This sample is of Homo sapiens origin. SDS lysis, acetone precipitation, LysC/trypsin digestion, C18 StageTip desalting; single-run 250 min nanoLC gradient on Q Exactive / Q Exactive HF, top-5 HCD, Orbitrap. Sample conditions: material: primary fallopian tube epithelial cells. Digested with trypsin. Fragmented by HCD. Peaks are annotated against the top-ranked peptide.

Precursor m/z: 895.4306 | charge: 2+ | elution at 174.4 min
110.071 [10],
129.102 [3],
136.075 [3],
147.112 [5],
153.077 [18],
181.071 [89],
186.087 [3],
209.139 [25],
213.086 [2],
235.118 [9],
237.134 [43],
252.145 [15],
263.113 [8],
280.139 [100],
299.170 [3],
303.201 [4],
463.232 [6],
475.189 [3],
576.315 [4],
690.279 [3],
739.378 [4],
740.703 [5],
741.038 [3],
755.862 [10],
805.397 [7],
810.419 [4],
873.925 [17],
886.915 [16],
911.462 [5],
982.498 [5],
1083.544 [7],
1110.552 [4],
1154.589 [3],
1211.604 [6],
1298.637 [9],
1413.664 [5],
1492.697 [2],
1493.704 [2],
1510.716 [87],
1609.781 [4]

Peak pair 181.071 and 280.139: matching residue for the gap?
Spacing 99.068 -> valine (V), residue mass 99.068.

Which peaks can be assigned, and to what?
- 110.071: imm H
- 129.102: y1-H2O
- 136.075: imm Y
- 147.112: y1
- 153.077: a1
- 181.071: b1
- 213.086: internal PD
- 252.145: a2
- 280.139: b2
- 303.201: y3
- 463.232: y4
- 576.315: y5
- 739.378: y6
- 755.862: y15²⁺
- 805.397: y16²⁺
- 810.419: y7
- 886.915: prec-NH3²⁺
- 911.462: y8
- 982.498: y9
- 1083.544: y10
- 1154.589: y11
- 1211.604: y12
- 1298.637: y13
- 1413.664: y14
- 1492.697: y15-H2O
- 1493.704: y15-H2O iso1
- 1510.716: y15
- 1609.781: y16

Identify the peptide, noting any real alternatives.
[Carbamyl]-HVPDSGATATAYLC[Carbamidomethyl]GVK
Certainty: high